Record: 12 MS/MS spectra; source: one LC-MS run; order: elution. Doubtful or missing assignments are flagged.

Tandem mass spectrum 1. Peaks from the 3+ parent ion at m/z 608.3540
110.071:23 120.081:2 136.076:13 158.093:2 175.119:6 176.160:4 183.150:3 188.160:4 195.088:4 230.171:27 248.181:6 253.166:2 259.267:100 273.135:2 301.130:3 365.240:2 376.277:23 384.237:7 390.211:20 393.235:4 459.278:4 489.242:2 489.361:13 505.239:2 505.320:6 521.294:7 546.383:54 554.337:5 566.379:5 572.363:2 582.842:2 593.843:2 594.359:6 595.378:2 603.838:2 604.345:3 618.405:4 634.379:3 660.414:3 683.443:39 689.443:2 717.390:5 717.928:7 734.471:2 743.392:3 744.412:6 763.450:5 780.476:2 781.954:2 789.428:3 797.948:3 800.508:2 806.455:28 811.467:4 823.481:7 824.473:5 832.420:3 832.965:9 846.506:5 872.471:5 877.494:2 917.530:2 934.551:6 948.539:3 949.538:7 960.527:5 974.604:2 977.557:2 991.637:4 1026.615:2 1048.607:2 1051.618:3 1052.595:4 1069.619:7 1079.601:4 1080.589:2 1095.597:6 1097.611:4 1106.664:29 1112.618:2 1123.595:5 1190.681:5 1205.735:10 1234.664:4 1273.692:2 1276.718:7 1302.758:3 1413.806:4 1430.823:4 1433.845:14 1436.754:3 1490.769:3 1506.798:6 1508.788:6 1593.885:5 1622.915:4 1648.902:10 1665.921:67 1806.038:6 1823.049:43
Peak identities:
| m/z | ion |
|---|---|
| 136.076 | imm(Y) |
| 158.093 | y1-NH3 |
| 175.119 | y1 |
| 230.171 | tag ion |
| 365.240 | a1 |
| 390.211 | y3 |
| 393.235 | b1 |
| 505.239 | y4 |
| 521.294 | b2 |
| 594.359 | b6-H2O++ |
| 634.379 | b3 |
| 717.390 | y6 |
| 832.420 | y7 |
| 974.604 | b4-NH3 |
| 991.637 | b4 |
| 1106.664 | b5 |
| 1205.735 | b6 |
| 1302.758 | y9 |
| 1413.806 | y10-NH3 |
| 1430.823 | y10 |
| 1433.845 | b8 |
| 1823.049 | p |
Potential peptides:
- [TMT6plex]-YQIK[TMT6plex]DVIN[Deamidated]QSR (prob. 0.99)

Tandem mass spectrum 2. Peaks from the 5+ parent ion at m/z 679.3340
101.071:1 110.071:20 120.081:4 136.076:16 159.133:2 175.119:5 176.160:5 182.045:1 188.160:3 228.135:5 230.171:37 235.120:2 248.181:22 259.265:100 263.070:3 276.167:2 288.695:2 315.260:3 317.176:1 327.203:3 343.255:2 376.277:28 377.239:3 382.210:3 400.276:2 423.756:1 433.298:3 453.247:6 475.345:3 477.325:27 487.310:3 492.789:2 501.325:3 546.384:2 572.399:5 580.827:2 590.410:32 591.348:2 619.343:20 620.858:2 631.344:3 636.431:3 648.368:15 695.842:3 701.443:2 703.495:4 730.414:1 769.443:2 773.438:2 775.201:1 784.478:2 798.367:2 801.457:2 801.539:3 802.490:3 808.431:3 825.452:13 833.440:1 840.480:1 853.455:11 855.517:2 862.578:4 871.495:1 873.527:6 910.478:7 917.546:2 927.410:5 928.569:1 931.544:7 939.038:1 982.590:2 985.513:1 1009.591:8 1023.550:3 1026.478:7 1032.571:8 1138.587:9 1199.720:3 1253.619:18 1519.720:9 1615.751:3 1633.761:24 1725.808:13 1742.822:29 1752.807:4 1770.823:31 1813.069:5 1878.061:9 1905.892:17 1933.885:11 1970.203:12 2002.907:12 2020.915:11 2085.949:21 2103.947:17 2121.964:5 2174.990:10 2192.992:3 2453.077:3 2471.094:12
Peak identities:
| m/z | ion |
|---|---|
| 101.071 | imm(Q) |
| 110.071 | imm(H) |
| 120.081 | imm(F) |
| 136.076 | imm(Y) |
| 230.171 | tag ion |
| 235.120 | internal PH |
| 263.070 | internal DM[Oxidation] |
| 376.277 | y1 |
| 377.239 | b1 |
| 477.325 | y2 |
| 572.399 | y3-H2O |
| 590.410 | y3 |
| 591.348 | a3 |
| 619.343 | b3 |
| 695.842 | b10++ |
| 703.495 | y4 |
| 853.455 | b5 |
| 910.478 | b6 |
| 1138.587 | b8 |
| 1253.619 | b9 |
| 1519.720 | b11 |
| 1615.751 | b12-H2O |
| 1633.761 | b12 |
| 1742.822 | a13 |
| 1752.807 | b13-H2O |
| 1770.823 | b13 |
| 1905.892 | a14 |
| 1933.885 | b14 |
| 2002.907 | b15-H2O |
| 2020.915 | b15 |
| 2103.947 | b16-H2O |
| 2121.964 | b16 |
| 2174.990 | b17-H2O |
| 2192.992 | b17 |
| 2453.077 | b19-H2O |
| 2471.094 | b19 |
Potential peptides:
- [TMT6plex]-FQNPHGLDDHENHYSTAYDM[Oxidation]AILTK[TMT6plex] selected as M+1 (prob. 0.99)

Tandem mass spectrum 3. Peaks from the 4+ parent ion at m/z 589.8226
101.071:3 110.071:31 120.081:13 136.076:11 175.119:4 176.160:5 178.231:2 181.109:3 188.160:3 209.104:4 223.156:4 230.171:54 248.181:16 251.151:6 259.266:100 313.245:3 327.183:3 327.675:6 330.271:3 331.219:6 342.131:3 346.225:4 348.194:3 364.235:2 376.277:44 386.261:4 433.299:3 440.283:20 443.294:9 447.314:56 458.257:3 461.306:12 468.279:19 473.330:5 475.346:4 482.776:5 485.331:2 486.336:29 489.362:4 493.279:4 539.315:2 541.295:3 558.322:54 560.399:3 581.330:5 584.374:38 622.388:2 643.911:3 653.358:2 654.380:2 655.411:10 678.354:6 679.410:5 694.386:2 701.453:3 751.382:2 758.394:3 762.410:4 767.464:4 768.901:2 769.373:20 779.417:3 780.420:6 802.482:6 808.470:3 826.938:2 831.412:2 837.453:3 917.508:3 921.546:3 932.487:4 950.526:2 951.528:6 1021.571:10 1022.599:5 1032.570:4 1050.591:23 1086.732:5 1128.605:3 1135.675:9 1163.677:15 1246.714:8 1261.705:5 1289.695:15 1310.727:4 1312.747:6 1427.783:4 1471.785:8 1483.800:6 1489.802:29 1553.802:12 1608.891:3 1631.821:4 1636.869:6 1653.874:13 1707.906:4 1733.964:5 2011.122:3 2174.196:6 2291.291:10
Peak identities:
| m/z | ion |
|---|---|
| 101.071 | imm(Q) |
| 110.071 | imm(H) |
| 120.081 | imm(F) |
| 230.171 | tag ion |
| 348.194 | b4++ |
| 364.235 | internal HLL |
| 376.277 | y1 |
| 443.294 | b2 |
| 447.314 | y2 |
| 493.279 | internal HLLE |
| 541.295 | b3-NH3 |
| 558.322 | b3 |
| 584.374 | y3 |
| 655.411 | y4 |
| 678.354 | b4-NH3 |
| 802.482 | y5 |
| 808.470 | b5 |
| 917.508 | y6 |
| 921.546 | b6 |
| 1022.599 | a7 |
| 1050.591 | b7 |
| 1128.605 | y8-CH4SO |
| 1135.675 | a8 |
| 1163.677 | b8 |
| 1246.714 | b9-CH4SO |
| 1489.802 | b11-CH4SO |
| 1553.802 | b11 |
| 1636.869 | b12-CH4SO |
| 1707.906 | b13-CH4SO |
| 1733.964 | y13-CH4SO |
Potential peptides:
- [TMT6plex]-GRDHLLELM[Oxidation]QDFAHAK[TMT6plex] selected as M+1 (prob. 0.99)

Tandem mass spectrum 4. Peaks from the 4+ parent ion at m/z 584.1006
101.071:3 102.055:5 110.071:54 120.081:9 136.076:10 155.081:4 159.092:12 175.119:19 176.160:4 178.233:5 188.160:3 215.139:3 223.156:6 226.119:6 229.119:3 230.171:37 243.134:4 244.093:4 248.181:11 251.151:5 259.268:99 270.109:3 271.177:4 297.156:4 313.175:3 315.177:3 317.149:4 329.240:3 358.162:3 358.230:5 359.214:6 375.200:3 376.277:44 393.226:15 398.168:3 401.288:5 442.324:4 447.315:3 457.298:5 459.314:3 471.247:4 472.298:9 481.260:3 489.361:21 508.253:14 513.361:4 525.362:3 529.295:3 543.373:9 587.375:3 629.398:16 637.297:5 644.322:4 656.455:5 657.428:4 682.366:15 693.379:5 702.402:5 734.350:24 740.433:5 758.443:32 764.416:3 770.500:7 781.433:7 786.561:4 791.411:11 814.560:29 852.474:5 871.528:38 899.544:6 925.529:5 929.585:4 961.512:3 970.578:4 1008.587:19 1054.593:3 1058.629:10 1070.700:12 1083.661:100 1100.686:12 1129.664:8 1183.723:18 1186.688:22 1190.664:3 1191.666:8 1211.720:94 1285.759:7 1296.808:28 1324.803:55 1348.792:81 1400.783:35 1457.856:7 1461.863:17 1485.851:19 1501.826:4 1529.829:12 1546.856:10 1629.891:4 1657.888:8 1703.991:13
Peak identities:
| m/z | ion |
|---|---|
| 101.071 | imm(Q) |
| 102.055 | imm(E) |
| 110.071 | imm(H) |
| 175.119 | y1 |
| 230.171 | tag ion |
| 270.109 | internal PGD |
| 271.177 | y2-NH3 |
| 358.162 | internal EVE |
| 358.230 | b1 |
| 398.168 | internal PGDQ |
| 401.288 | y3 |
| 457.298 | b2 |
| 471.247 | internal LEVE |
| 629.398 | y5 |
| 740.433 | y6-H2O |
| 758.443 | y6 |
| 786.561 | a3 |
| 814.560 | b3 |
| 871.528 | y7 |
| 1008.587 | y8 |
| 1083.661 | b6 |
| 1183.723 | a7 |
| 1211.720 | b7 |
| 1296.808 | a8 |
| 1324.803 | b8 |
| 1461.863 | b9 |
| 1703.991 | b11 |
Potential peptides:
- [TMT6plex]-QVK[TMT6plex]PGDQLHLEVEIIR selected as M+1 (prob. 0.99)

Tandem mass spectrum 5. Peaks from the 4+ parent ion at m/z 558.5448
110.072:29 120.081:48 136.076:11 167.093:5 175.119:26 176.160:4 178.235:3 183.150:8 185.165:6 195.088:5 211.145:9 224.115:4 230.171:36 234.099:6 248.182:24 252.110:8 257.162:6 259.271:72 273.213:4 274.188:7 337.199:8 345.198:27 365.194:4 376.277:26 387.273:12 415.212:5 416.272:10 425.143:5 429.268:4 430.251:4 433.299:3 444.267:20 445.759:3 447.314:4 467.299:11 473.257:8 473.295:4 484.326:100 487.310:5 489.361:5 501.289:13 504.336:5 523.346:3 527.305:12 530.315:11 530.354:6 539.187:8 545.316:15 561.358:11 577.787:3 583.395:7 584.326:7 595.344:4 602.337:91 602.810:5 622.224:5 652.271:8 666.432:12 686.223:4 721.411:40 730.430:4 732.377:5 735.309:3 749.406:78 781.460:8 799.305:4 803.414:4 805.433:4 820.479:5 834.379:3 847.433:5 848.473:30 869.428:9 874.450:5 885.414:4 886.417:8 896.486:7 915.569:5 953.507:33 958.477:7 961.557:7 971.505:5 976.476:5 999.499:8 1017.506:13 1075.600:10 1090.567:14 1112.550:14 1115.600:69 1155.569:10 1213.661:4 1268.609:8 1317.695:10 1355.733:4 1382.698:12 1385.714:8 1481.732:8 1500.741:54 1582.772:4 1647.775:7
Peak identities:
| m/z | ion |
|---|---|
| 110.072 | imm(H) |
| 120.081 | imm(F) |
| 167.093 | internal GH-CO |
| 175.119 | y1 |
| 183.150 | internal PL-CO |
| 195.088 | internal GH |
| 211.145 | internal PL |
| 230.171 | tag ion |
| 252.110 | internal GGH |
| 257.162 | y2-NH3 |
| 274.188 | y2 |
| 345.198 | b1 |
| 365.194 | internal LGGH |
| 387.273 | y3 |
| 416.272 | a2 |
| 425.143 | internal HGDD |
| 444.267 | b2 |
| 467.299 | y4-NH3 |
| 484.326 | y4 |
| 527.305 | b3-H2O |
| 545.316 | b3 |
| 577.787 | y10++ |
| 583.395 | y5 |
| 584.326 | b4-H2O |
| 602.337 | b4 |
| 666.432 | y6-CH4SO |
| 721.411 | a5 |
| 730.430 | y6 |
| 732.377 | y14-NH3++ |
| 749.406 | b5 |
| 781.460 | y7-CH4SO |
| 820.479 | a6 |
| 848.473 | b6 |
| 896.486 | y8-CH4SO |
| 953.507 | y9-CH4SO |
| 961.557 | b7 |
| 999.499 | y9-H2O |
| 1017.506 | y9 |
| 1075.600 | b9 |
| 1090.567 | y10-CH4SO |
| 1268.609 | y12 |
| 1317.695 | y13-CH4SO |
| 1481.732 | b13-H2O |
| 1582.772 | b14-CH4SO |
Potential peptides:
- [TMT6plex]-DVTGFVLGGHGDDM[Oxidation]VPLVR selected as M+2 (prob. 0.99)

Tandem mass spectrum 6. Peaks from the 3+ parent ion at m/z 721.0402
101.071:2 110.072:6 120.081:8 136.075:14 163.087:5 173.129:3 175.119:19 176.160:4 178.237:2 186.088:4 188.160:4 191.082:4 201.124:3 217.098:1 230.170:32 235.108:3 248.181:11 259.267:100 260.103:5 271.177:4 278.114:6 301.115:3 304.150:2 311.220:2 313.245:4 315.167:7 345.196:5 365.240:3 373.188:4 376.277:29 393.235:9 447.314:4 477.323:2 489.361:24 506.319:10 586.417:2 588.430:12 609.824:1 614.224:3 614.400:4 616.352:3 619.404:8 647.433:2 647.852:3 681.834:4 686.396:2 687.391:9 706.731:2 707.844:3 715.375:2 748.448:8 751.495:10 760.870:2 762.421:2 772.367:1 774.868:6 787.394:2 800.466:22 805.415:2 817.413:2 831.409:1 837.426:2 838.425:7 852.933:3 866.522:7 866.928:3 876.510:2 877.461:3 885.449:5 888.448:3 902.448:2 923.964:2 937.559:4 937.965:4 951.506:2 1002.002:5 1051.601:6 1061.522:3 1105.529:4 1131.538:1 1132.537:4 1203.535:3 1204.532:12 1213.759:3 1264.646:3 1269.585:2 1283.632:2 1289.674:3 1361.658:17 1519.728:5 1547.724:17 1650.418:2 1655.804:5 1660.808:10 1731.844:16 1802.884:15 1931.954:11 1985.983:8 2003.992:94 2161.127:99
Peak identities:
| m/z | ion |
|---|---|
| 101.071 | imm(Q) |
| 136.075 | imm(Y) |
| 175.119 | y1 |
| 186.088 | internal GGA |
| 230.170 | tag ion |
| 271.177 | y2-NH3 |
| 278.114 | internal YGG |
| 365.240 | a1 |
| 393.235 | b1 |
| 506.319 | b2 |
| 614.400 | y6 |
| 619.404 | b3 |
| 715.375 | p-NH3+++ |
| 748.448 | b4 |
| 800.466 | y8 |
| 876.510 | b5 |
| 1105.529 | y12-NH3 |
| 1361.658 | b10 |
| 1519.728 | a12 |
| 1547.724 | b12 |
| 1655.804 | y16 |
| 1660.808 | b13 |
| 1731.844 | b14 |
| 1802.884 | b15 |
| 2161.127 | p |
Potential peptides:
- [TMT6plex]-YLIEQYGGADGELAAALR + a sodium ion in place of a proton (+21.982 Da) (site open) (prob. 0.90)

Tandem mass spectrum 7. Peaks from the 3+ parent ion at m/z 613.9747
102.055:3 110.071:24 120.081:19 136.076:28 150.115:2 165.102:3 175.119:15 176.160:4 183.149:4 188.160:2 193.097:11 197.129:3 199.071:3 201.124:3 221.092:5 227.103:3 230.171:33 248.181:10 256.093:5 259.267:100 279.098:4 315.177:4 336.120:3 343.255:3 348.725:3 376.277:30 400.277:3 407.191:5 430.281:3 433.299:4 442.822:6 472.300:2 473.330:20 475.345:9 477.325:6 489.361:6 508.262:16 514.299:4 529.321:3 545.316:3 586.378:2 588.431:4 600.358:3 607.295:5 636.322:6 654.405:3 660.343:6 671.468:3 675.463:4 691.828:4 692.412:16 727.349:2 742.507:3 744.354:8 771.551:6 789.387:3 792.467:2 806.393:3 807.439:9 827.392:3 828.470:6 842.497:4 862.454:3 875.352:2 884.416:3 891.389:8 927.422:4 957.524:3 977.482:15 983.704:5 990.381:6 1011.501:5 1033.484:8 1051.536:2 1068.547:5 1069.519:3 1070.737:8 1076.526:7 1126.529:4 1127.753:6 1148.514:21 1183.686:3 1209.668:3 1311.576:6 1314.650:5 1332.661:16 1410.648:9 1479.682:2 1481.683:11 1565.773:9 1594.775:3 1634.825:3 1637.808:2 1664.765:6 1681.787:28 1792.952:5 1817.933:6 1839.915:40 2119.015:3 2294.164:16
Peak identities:
| m/z | ion |
|---|---|
| 120.081 | imm(F) |
| 136.076 | imm(Y) |
| 175.119 | y1 |
| 230.171 | tag ion |
| 430.281 | y4 |
| 508.262 | b2 |
| 636.322 | b3 |
| 692.412 | y6 |
| 807.439 | y7 |
| 927.422 | y8-NH3 |
| 1033.484 | b6 |
| 1148.514 | b7 |
| 1311.576 | b8 |
| 1314.650 | y11-H2O |
| 1332.661 | y11 |
| 1410.648 | b9 |
| 1481.683 | b10 |
| 1594.775 | b11 |
| 1839.915 | p |
Potential peptides:
- [TMT6plex]-YDQFIDDYVALAR with a sodium ion in place of a proton (+21.982 Da) (unlocalised) (prob. 0.90)

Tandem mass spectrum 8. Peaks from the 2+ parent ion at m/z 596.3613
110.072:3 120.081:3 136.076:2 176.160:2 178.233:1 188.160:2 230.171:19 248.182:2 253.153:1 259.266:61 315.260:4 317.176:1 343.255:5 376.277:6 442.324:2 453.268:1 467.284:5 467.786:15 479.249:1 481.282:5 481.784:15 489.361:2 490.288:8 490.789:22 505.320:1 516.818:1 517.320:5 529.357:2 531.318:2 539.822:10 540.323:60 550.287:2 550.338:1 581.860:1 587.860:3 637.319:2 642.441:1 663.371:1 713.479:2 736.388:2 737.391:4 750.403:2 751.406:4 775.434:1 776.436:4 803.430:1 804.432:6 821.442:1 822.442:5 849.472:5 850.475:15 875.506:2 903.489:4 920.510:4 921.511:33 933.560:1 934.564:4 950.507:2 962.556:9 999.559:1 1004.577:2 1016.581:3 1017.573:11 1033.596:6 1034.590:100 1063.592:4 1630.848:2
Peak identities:
| m/z | ion |
|---|---|
| 230.171 | tag ion |
| 315.260 | a1 |
| 343.255 | b1 |
| 442.324 | b2 |
| 479.249 | y4 |
| 529.357 | b3 |
| 550.287 | y5 |
| 642.441 | b4 |
| 663.371 | y6 |
| 713.479 | b5 |
| 750.403 | y7 |
| 849.472 | y8 |
Potential peptides:
- [TMT6plex]-IVSLAPEVI with a sodium ion in place of a proton (+21.982 Da); the site is not settled (prob. 0.40)
- other (prob. 0.60)

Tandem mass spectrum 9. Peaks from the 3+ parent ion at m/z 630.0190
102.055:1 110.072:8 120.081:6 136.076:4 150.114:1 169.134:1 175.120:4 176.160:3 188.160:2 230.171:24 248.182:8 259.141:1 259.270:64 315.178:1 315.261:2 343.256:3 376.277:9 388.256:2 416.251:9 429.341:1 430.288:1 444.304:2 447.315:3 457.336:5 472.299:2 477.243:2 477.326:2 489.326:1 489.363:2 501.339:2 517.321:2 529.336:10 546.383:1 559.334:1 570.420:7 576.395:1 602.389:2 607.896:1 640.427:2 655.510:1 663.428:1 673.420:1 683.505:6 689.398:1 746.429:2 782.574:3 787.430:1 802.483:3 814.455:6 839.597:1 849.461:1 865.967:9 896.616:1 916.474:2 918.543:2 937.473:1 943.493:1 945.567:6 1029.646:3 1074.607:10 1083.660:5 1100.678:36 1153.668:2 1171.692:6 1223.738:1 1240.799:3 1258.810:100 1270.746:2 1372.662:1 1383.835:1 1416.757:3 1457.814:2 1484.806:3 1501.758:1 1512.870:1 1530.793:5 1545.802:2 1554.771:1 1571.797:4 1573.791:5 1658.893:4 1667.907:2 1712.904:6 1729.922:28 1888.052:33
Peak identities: none
Potential peptides: unknown

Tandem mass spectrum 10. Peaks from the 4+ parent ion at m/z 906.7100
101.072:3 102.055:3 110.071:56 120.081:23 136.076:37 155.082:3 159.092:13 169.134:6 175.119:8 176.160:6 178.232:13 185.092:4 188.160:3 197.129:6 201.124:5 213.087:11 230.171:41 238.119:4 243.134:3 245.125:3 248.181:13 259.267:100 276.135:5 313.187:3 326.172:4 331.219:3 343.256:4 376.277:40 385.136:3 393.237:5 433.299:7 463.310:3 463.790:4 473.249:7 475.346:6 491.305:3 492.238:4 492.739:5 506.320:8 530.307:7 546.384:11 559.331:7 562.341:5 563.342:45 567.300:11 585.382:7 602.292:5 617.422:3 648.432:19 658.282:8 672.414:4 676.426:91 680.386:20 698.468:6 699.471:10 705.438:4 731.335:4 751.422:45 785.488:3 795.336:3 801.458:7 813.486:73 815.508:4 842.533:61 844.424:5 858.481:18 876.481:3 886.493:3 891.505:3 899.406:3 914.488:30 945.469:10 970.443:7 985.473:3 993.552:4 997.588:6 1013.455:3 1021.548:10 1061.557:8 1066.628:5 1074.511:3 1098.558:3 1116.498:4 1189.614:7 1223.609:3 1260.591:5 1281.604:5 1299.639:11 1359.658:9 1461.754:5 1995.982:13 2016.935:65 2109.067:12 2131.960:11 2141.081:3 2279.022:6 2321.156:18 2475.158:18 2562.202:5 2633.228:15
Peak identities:
| m/z | ion |
|---|---|
| 101.072 | imm(Q) |
| 102.055 | imm(E) |
| 120.081 | imm(F) |
| 136.076 | imm(Y) |
| 230.171 | tag ion |
| 326.172 | internal LPD |
| 376.277 | y1 |
| 491.305 | y2 |
| 567.300 | b3 |
| 680.386 | b4 |
| 705.438 | y4 |
| 751.422 | b5 |
| 886.493 | a6 |
| 914.488 | b6 |
| 1061.557 | b7 |
| 1098.558 | y7 |
| 1189.614 | b8 |
| 1995.982 | y15 |
| 2109.067 | y16 |
| 2321.156 | y18 |
Potential peptides:
- [TMT6plex]-SSYIAYFQLPDIPEASLREN[Deamidated]DYDTLDK[TMT6plex] selected as M+1 (prob. 0.90)

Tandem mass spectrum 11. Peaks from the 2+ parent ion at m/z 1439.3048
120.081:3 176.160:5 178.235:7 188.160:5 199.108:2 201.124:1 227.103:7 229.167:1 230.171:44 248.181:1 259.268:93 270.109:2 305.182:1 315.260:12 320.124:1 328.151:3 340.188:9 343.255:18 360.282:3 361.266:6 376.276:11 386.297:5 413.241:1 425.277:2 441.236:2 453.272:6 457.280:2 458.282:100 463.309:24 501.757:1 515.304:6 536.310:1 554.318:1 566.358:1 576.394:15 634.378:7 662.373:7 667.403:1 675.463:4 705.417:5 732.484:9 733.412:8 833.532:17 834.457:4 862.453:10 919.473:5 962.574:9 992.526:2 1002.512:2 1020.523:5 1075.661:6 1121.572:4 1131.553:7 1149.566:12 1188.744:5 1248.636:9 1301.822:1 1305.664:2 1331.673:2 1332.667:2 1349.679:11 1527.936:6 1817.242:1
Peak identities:
| m/z | ion |
|---|---|
| 120.081 | imm(F) |
| 199.108 | internal TP |
| 201.124 | internal VT |
| 227.103 | internal PE |
| 230.171 | tag ion |
| 315.260 | a1 |
| 320.124 | internal N[Deamidated]GF |
| 328.151 | internal TPE |
| 340.188 | internal PEL |
| 343.255 | b1 |
| 376.276 | y1 |
| 441.236 | internal TPEL |
| 453.272 | internal PELL |
| 458.282 | b2 |
| 463.309 | y2 |
| 515.304 | b3 |
| 566.358 | internal PELLL |
| 576.394 | y3 |
| 634.378 | a4 |
| 662.373 | b4 |
| 675.463 | y4 |
| 705.417 | a5 |
| 732.484 | y5 |
| 733.412 | b5 |
| 833.532 | y6 |
| 834.457 | a6 |
| 862.453 | b6 |
| 919.473 | b7 |
| 962.574 | y7 |
| 992.526 | a8 |
| 1002.512 | b8-H2O |
| 1020.523 | b8 |
| 1075.661 | y8 |
| 1121.572 | a9 |
| 1131.553 | b9-H2O |
| 1149.566 | b9 |
| 1188.744 | y9 |
| 1248.636 | b10 |
| 1301.822 | y10 |
| 1331.673 | b11-H2O |
| 1332.667 | b11-NH3 |
| 1349.679 | b11 |
| 1527.936 | y12 |
Potential peptides:
- [TMT6plex]-LN[Deamidated]GFAEGTEVTPELLLETGVISK[TMT6plex] selected as M+1 (prob. 0.90)

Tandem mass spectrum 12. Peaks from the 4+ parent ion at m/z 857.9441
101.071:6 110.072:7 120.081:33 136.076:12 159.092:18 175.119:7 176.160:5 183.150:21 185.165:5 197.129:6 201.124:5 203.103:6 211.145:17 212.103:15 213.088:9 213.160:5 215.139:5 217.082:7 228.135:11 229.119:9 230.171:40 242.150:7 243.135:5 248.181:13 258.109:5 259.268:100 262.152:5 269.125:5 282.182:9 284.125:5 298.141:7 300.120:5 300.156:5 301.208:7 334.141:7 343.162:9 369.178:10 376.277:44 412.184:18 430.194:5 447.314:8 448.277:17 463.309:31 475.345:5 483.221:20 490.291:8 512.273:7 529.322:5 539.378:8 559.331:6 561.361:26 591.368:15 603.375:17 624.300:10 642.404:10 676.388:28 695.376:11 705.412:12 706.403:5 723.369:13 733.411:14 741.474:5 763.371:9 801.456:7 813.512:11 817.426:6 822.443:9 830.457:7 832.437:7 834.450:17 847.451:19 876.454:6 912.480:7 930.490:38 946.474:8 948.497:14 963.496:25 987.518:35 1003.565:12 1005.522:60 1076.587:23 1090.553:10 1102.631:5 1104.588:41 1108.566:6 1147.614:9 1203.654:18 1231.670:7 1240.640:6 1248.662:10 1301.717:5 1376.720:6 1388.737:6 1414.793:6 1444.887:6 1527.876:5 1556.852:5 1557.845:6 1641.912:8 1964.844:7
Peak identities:
| m/z | ion |
|---|---|
| 101.071 | imm(Q) |
| 120.081 | imm(F) |
| 159.092 | imm(W) |
| 201.124 | internal IN[Deamidated]-CO |
| 215.139 | internal EI-CO |
| 217.082 | internal SE |
| 229.119 | internal IN[Deamidated] |
| 230.171 | tag ion |
| 242.150 | internal IQ |
| 243.135 | internal EI |
| 301.208 | b1 |
| 334.141 | internal FGE |
| 376.277 | y1 |
| 448.277 | b2 |
| 463.309 | y2 |
| 561.361 | b3 |
| 591.368 | y3 |
| 676.388 | b4 |
| 705.412 | y4 |
| 733.411 | b5 |
| 817.426 | y5-NH3 |
| 834.450 | y5 |
| 847.451 | b6 |
| 930.490 | b7-H2O |
| 946.474 | y14++ |
| 948.497 | b7 |
| 963.496 | y6 |
| 987.518 | b8-H2O |
| 1005.522 | b8 |
| 1076.587 | y7 |
| 1104.588 | b9 |
| 1147.614 | y8 |
| 1203.654 | b10 |
| 1240.640 | y20++ |
| 1248.662 | y9 |
| 1376.720 | y10 |
Potential peptides:
- [TMT6plex]-AFIN[Deamidated]GNTGVVFGEWSEIQTAIEENQSK[TMT6plex] selected as M+1 (prob. 0.90)

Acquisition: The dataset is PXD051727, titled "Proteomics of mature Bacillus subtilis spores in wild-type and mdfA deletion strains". The sample was sourced from Bacillus subtilis PY79. The study asks how metabolic differentiation during sporulation, which depends on the mdfA (yjbA) gene, affects the proteome of mature Bacillus subtilis spores. Wild-type and mdfA deletion spores were labelled with two TMT10plex tags (129C and 130N), combined, and split into eight high-pH reversed-phase fractions. Conditions of this sample: strain: PY79; material: mature spores; extract: high pH reversed-phase peptide fraction; fraction: 4. The protein sample was treated with trypsin for digestion. Measurements were performed with Orbitrap Fusion as the instrument.